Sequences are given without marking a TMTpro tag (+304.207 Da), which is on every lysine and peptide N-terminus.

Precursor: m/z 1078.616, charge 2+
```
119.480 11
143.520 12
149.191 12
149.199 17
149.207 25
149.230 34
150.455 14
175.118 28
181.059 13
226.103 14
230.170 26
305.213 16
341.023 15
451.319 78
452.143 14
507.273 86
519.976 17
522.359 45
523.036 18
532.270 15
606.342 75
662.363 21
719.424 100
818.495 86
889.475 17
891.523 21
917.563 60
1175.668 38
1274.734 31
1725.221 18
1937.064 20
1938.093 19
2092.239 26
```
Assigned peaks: 451.319 = y1 +K, 522.359 = y2 +A, 507.273 = b2 +SD, 606.342 = b3 +V, 719.424 = b4 +I, 818.495 = b5 +V, 917.563 = b6 +V, 891.523 = y7-CH4SO, 1175.668 = y11-CH4SO, 1274.734 = y12-CH4SO, 305.213 = cleaved tag
Matches:
  SDVIVVGGGISGM[Oxidation]AAAK - 90%
Explained intensity: 61%
Bonds covered: 7 of 16
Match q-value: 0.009
Organism: Mus musculus
Measured neutral mass: 2155.217 Da

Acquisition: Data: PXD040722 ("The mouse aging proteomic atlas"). Species sampled: Mus musculus. Digestion protease: trypsin. Instrument = Orbitrap Fusion Lumos.